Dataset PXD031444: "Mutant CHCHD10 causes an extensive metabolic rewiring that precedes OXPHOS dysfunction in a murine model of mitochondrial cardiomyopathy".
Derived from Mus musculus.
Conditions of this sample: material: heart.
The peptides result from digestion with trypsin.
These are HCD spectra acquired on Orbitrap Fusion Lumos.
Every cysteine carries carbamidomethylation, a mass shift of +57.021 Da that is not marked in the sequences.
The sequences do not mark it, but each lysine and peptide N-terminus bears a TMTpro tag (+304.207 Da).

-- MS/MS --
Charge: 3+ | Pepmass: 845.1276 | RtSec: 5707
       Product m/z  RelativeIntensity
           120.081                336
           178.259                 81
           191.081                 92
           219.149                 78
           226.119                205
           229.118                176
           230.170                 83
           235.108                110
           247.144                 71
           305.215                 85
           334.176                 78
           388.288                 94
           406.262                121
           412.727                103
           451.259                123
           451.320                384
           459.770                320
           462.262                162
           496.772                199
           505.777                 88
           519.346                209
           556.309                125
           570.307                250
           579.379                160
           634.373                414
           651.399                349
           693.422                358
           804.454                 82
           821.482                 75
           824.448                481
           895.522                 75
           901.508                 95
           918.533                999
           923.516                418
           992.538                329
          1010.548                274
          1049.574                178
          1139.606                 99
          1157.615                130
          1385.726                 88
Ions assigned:
451.320,y1
579.379,y2
693.422,y3
821.482,y4
918.533,y5
459.770,y5^2
1049.574,y6
406.262,b1
519.346,b2
634.373,b3
824.448,b4
923.516,b5
1010.548,b6
1157.615,b7
1385.726,b9
804.454,y4-NH3
901.508,y5-NH3
451.259,y5-NH3^2
992.538,b6-H2O
1139.606,b7-H2O
895.522,a5
219.149,internal-FV-CO
226.119,internal-PQ
229.118,internal-ID
235.108,internal-SF
247.144,internal-FV
334.176,internal-VSF
120.081,immonium F
305.215,intact tag
Proposed sequence: TIDW[+3.9949]VSFVEVMPQNQK [0.90]
Molecular formula: C102[13C]14H183N23[15N]4O33S; Theoretical neutral mass: 2532.3543 Da; Mass error: +2.6 ppm; Intensity explained: 80%; Protein match: ATP synthase peripheral stalk subunit d, mitochondrial (Atp5pd, Q9DCX2); Residues: 10-25; Precursor neutral mass: 2532.361 Da; Order not shown by the fragments: V8-E9